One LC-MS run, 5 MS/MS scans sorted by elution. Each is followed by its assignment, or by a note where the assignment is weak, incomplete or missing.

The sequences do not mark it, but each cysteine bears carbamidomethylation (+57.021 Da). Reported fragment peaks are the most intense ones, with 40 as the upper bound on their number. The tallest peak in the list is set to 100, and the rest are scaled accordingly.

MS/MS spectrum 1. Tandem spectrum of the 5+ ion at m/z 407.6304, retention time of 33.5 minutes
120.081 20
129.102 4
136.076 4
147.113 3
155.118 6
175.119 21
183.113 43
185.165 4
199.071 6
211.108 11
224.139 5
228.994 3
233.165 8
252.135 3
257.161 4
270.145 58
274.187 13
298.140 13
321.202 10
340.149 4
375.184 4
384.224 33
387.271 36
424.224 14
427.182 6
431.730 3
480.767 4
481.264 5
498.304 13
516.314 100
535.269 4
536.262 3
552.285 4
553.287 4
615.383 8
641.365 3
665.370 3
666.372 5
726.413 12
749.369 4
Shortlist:
- (ac)-SQKPHLNLIVIGHVDHGK (prob. 85%)
Calculated monoisotopic mass: 2033.1170 Da
Mass error: -0.7 ppm
Matched intensity: 8%
Peak assignments:
120.081 20 unassigned
129.102 4 y(1)-H2O+
136.076 4 unassigned
147.113 3 y(1)+
155.118 6 unassigned
175.119 21 unassigned
183.113 43 unassigned
185.165 4 unassigned
199.071 6 unassigned
211.108 11 unassigned
224.139 5 unassigned
228.994 3 unassigned
233.165 8 unassigned
252.135 3 unassigned
257.161 4 unassigned
270.145 58 unassigned
274.187 13 unassigned
298.140 13 unassigned
321.202 10 unassigned
340.149 4 unassigned
375.184 4 y(7)++
384.224 33 unassigned
387.271 36 unassigned
424.224 14 b(7)++
427.182 6 unassigned
431.730 3 y(8)++
480.767 4 b(8)++
481.264 5 y(9)++
498.304 13 unassigned
516.314 100 unassigned
535.269 4 unassigned
536.262 3 unassigned
552.285 4 unassigned
553.287 4 unassigned
615.383 8 unassigned
641.365 3 unassigned
665.370 3 unassigned
666.372 5 unassigned
726.413 12 unassigned
749.369 4 y(7)+

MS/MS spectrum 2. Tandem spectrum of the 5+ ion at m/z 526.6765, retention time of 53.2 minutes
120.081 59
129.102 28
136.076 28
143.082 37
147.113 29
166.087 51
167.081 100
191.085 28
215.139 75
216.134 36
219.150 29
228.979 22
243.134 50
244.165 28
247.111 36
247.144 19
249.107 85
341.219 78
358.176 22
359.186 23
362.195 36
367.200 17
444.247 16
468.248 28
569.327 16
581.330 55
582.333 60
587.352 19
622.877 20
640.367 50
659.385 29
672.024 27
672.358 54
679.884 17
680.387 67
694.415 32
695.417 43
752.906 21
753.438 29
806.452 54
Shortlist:
- EMIELPM(ox)KHPELFQHLGIEPPK (prob. 60%)
- EM(ox)IELPMKHPELFQHLGIEPPK (prob. 25%)
Same sequence; the site is what is uncertain.
Peak assignments for the leading candidate:
120.081 59 imm F
129.102 28 y(1)-H2O+
136.076 28 unassigned
143.082 37 unassigned
147.113 29 y(1)+
166.087 51 unassigned
167.081 100 unassigned
191.085 28 unassigned
215.139 75 unassigned
216.134 36 unassigned
219.150 29 unassigned
228.979 22 unassigned
243.134 50 unassigned
244.165 28 y(2)+
247.111 36 unassigned
247.144 19 unassigned
249.107 85 unassigned
341.219 78 y(3)+
358.176 22 int LPM(ox)
359.186 23 unassigned
362.195 36 unassigned
367.200 17 unassigned
444.247 16 unassigned
468.248 28 unassigned
569.327 16 unassigned
581.330 55 unassigned
582.333 60 unassigned
587.352 19 unassigned
622.877 20 unassigned
640.367 50 y(6)+
659.385 29 unassigned
672.024 27 y(17)+++
672.358 54 y(17)+++ isotope
679.884 17 unassigned
680.387 67 unassigned
694.415 32 unassigned
695.417 43 unassigned
752.906 21 y(13)++
753.438 29 unassigned
806.452 54 unassigned

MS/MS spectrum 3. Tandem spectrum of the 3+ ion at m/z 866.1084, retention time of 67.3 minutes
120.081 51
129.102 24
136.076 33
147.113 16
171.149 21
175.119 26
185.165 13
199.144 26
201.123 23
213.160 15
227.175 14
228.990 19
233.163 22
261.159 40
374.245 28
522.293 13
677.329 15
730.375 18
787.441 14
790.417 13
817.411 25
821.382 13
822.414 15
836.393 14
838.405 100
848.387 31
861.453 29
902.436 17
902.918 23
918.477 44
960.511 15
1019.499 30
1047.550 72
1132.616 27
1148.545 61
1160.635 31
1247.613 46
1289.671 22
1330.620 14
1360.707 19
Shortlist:
- GLDKM(ox)LIDSFNDVTITNDGATIVK (prob. 60%)
Peak assignments:
120.081 51 imm F
129.102 24 y(1)-H2O+
136.076 33 unassigned
147.113 16 y(1)+
171.149 21 unassigned
175.119 26 unassigned
185.165 13 unassigned
199.144 26 unassigned
201.123 23 unassigned
213.160 15 unassigned
227.175 14 unassigned
228.990 19 unassigned
233.163 22 unassigned
261.159 40 unassigned
374.245 28 unassigned
522.293 13 unassigned
677.329 15 unassigned
730.375 18 unassigned
787.441 14 b(7)+
790.417 13 unassigned
817.411 25 unassigned
821.382 13 unassigned
822.414 15 unassigned
836.393 14 unassigned
838.405 100 unassigned
848.387 31 unassigned
861.453 29 unassigned
902.436 17 unassigned
902.918 23 unassigned
918.477 44 y(9)+
960.511 15 unassigned
1019.499 30 unassigned
1047.550 72 unassigned
1132.616 27 y(11)+
1148.545 61 unassigned
1160.635 31 unassigned
1247.613 46 unassigned
1289.671 22 unassigned
1330.620 14 unassigned
1360.707 19 unassigned

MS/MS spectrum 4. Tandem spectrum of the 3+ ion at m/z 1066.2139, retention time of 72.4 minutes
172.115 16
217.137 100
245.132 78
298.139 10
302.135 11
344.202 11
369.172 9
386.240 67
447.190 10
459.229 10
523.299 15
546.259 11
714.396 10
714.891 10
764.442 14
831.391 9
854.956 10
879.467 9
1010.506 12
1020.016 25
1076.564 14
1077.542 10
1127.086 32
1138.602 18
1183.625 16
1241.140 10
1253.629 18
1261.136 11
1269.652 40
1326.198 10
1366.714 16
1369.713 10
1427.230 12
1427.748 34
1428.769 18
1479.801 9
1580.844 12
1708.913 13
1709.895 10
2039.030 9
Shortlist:
- MLVDSLGDITITNDGATLLDKMDLQHPAAK (prob. 99%)
Calculated monoisotopic mass: 3195.6156 Da
Mass error: +1.4 ppm
Matched intensity: 82%
Peak assignments:
172.115 16 unassigned
217.137 100 a(2)+
245.132 78 b(2)+
298.139 10 unassigned
302.135 11 int VDS
344.202 11 b(3)+
369.172 9 unassigned
386.240 67 y(4)+
447.190 10 unassigned
459.229 10 b(4)+
523.299 15 y(5)+
546.259 11 b(5)+
714.396 10 unassigned
714.891 10 unassigned
764.442 14 y(7)+
831.391 9 b(8)+
854.956 10 y(16)++
879.467 9 y(8)+
1010.506 12 y(9)+
1020.016 25 y(19)++
1076.564 14 y(20)++
1077.542 10 unassigned
1127.086 32 y(21)++
1138.602 18 y(10)+
1183.625 16 y(22)++
1241.140 10 y(23)++
1253.629 18 y(11)+
1261.136 11 y(24)-NH3++
1269.652 40 y(24)++
1326.198 10 y(25)++
1366.714 16 y(12)+
1369.713 10 y(26)++
1427.230 12 y(27)++
1427.748 34 unassigned
1428.769 18 unassigned
1479.801 9 y(13)+
1580.844 12 y(14)+
1708.913 13 y(16)+
1709.895 10 unassigned
2039.030 9 y(19)+

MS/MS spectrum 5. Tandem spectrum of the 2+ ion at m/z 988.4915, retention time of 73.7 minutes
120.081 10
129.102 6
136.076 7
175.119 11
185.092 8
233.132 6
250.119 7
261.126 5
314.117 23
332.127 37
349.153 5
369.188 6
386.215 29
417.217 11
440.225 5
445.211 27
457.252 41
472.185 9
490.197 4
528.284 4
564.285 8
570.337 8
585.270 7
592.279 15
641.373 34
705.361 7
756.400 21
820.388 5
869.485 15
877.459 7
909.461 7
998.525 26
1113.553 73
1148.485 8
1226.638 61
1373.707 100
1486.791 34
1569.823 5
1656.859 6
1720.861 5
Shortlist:
- SAPSM(ox)IFIDEIDAIAPNR (prob. 99%)
Calculated monoisotopic mass: 1974.9721 Da
Mass error: -1.8 ppm
Matched intensity: 91%
Peak assignments:
120.081 10 imm F
129.102 6 unassigned
136.076 7 unassigned
175.119 11 y(1)+
185.092 8 int PS
233.132 6 int M(ox)I-CO
250.119 7 unassigned
261.126 5 int M(ox)I
314.117 23 int PSM(ox)-H2O
332.127 37 int PSM(ox)
349.153 5 unassigned
369.188 6 y(3)-NH3+
386.215 29 y(3)+
417.217 11 unassigned
440.225 5 y(4)-NH3+
445.211 27 int PSM(ox)I
457.252 41 y(4)+
472.185 9 b(5)-H2O+
490.197 4 b(5)+
528.284 4 unassigned
564.285 8 unassigned
570.337 8 y(5)+
585.270 7 b(6)-H2O+
592.279 15 int PSM(ox)IF
641.373 34 y(6)+
705.361 7 int PSM(ox)IFI
756.400 21 y(7)+
820.388 5 unassigned
869.485 15 y(8)+
877.459 7 y(16)-CH4SO++
909.461 7 y(16)++
998.525 26 y(9)+
1113.553 73 y(10)+
1148.485 8 unassigned
1226.638 61 y(11)+
1373.707 100 y(12)+
1486.791 34 y(13)+
1569.823 5 y(14)-CH4SO+
1656.859 6 y(15)-CH4SO+
1720.861 5 y(15)+

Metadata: Cleavage enzyme: trypsin. Peptides were fragmented with HCD and the spectra were recorded on Orbitrap Exploris 480.